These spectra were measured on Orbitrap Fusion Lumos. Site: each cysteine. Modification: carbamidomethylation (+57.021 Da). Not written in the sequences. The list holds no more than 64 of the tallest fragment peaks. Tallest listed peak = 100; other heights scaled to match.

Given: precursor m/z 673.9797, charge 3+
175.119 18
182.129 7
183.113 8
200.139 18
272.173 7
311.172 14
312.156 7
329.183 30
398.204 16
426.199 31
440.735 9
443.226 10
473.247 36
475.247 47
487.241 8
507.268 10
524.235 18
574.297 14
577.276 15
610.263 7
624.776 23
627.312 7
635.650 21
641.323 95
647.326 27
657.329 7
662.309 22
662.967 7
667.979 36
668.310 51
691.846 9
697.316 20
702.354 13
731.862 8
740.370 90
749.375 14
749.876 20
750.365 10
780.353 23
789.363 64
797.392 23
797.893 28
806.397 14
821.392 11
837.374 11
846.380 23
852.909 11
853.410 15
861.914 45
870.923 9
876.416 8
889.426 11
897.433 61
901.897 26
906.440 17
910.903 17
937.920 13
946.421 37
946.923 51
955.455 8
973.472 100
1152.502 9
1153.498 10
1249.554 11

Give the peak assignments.
y1 +R 175.119; y4 +PNS 473.247; y5 +T 574.297; y6 +Q 702.354; y8 +SS 876.416; y9 +P 973.472; y9^2 487.241; y12^2 +PRS(ph) 697.316; y15^2 +NPS 846.380; y16^2 +E 910.903; y17^2 +A 946.421; b2 +KA 200.139; b3 +E 329.183; b4 +N 443.226; b6 +PS 627.312; b8^2 +PR 440.735; b9^2 +S(ph) 524.235; y9-H2O 955.455; y13-H3PO4^2 691.846; y14-H3PO4^2 740.370; y14-H2O^2 780.353; y15-H3PO4^2 797.392; y15-H2O^2 837.374; y16-H3PO4^2 861.914; y16-H2O^2 901.897; y17-H3PO4^2 897.433; b2-H2O 182.129; b2-NH3 183.113; b3-H2O 311.172; b3-NH3 312.156; b4-NH3 426.199; b9-H3PO4^2 475.247; precursor-H3PO4^3 641.323; precursor-H2O^3 667.979; precursor-NH3^3 668.310; y15-H3PO4^2 13C 797.893; y17^2 13C 946.923

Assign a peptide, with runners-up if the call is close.
KAENPSPRS(ph)PSSQTPNSR, 98%